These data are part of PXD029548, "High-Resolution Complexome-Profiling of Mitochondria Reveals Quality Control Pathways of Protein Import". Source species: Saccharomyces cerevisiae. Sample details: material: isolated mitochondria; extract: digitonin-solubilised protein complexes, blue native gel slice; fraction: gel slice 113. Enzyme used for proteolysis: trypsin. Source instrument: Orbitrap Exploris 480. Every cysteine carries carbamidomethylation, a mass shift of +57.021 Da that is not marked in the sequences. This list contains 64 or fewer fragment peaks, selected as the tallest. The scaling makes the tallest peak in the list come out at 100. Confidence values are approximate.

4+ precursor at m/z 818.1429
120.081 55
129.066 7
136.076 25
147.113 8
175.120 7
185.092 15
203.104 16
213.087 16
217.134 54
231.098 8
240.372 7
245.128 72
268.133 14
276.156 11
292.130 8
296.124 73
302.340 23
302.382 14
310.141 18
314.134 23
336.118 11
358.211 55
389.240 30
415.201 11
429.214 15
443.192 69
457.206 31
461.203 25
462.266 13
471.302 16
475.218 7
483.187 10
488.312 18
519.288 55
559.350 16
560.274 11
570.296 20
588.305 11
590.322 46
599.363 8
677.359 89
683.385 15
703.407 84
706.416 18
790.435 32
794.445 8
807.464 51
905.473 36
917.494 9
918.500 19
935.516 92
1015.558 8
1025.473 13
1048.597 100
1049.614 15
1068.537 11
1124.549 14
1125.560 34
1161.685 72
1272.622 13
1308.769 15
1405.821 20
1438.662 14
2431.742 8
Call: [Formyl]-SPTFVGDLTMAHEGIVGGAEFGYDISAGSISR
Posterior probability: 0.30
Other contenders: S[Formyl]PTFVGDLTMAHEGIVGGAEFGYDISAGSISR (0.05); something unlisted (0.65)
Precursor neutral mass: 3268.542 Da
Assigned peaks for the first candidate:
- y7, 677.36
- b3-H2O, 296.12
- y2-NH3, 245.13
- b4-H2O, 443.19
- y5, 519.29
- immonium F, 120.08
- y3-NH3, 358.21
- y6, 590.32
- y9, 905.47
- y11, 1125.56
- y8, 790.44
- b4, 461.20
- immonium Y, 136.08
- b3, 314.13
- b2, 213.09
- a2, 185.09
- y12, 1272.62
- y4, 462.27
- y10, 1068.54
- int. GYD, 336.12
- b5, 560.27
- int. FGYD, 483.19
- int. GA, 129.07
- y1, 175.12